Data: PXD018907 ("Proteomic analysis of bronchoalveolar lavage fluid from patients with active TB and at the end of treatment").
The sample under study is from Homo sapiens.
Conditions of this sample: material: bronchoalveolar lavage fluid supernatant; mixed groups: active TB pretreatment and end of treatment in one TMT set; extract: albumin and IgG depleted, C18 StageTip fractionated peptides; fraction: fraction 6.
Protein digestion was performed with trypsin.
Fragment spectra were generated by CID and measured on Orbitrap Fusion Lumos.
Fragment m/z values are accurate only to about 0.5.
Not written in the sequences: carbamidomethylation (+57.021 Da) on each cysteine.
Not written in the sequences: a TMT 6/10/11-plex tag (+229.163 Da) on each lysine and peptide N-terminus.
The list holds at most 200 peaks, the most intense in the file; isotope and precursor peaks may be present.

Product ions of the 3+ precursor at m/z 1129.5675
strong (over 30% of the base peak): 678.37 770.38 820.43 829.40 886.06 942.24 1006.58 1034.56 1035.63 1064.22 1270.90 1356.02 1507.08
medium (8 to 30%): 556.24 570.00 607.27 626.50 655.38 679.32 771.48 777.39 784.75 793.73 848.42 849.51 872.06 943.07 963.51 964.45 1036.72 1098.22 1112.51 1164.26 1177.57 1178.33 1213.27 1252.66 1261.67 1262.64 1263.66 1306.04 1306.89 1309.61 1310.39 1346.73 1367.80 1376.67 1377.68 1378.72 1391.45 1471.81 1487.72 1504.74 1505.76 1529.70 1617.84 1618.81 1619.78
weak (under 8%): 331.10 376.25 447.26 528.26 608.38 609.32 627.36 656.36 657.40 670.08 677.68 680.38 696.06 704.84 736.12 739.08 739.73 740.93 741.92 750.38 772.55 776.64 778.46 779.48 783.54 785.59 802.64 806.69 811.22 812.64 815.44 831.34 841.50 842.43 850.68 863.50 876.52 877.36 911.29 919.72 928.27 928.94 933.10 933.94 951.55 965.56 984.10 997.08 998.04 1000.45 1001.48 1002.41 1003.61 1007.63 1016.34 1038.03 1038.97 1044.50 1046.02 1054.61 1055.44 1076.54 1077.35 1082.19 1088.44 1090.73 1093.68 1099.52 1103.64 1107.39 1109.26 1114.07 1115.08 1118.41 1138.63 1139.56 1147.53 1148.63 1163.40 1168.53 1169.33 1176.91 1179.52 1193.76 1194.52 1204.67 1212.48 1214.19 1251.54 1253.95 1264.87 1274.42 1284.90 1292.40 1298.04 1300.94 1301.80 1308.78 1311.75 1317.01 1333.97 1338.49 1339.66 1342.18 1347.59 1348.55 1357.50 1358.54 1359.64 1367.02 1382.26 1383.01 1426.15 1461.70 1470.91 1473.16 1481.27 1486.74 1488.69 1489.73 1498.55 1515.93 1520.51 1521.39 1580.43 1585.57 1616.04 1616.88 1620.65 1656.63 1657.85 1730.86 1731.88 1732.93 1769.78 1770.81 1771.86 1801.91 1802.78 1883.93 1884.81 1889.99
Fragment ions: y(1) = 376.25; y(2) = 447.26; y(3) = 607.27; y(4) = 678.37; y(5) = 777.39; y(6) = 848.42; y(7) = 963.51; y(8) = 1034.56; y(9) = 1147.53; y(10) = 1261.67; y(11) = 1376.67; y(12) = 1504.74; y(13) = 1617.84; y(14) = 1730.86; y(15) = 1801.91; y(22)(2+) = 1309.61; b(4) = 556.24; b(5) = 655.38; b(6) = 770.38; b(7) = 841.50; b(8) = 1001.48; b(9) = 1138.63; b(9)(2+) = 570.00; b(10) = 1251.54; b(10)(2+) = 626.50; b(15) = 1769.78; b(16)(2+) = 942.24; b(20)(2+) = 1177.57; b(23)(2+) = 1306.04; y(12)-H2O = 1486.74; y(12)-NH3 = 1487.72; y(3) M+1 = 608.38; b(5) M+1 = 656.36; y(4) M+1 = 679.32; b(6) M+1 = 771.48; y(5) M+1 = 778.46; y(6) M+1 = 849.51; y(7) M+1 = 964.45; y(8) M+1 = 1035.63; b(9) M+1 = 1139.56; y(9) M+1 = 1148.63; y(10) M+1 = 1262.64; y(12)-NH3 M+1 = 1488.69; y(14) M+1 = 1731.88; y(15) M+1 = 1802.78
Best hit: TPGAVN[+0.9840]ACHLSCSALLQDNIADAVACAK
Confidence: 0.98
Mass error: -0.8 ppm
Matched intensity: 32%
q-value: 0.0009
Source protein: Lysozyme C (LYZ, P61626)
Organism: Homo sapiens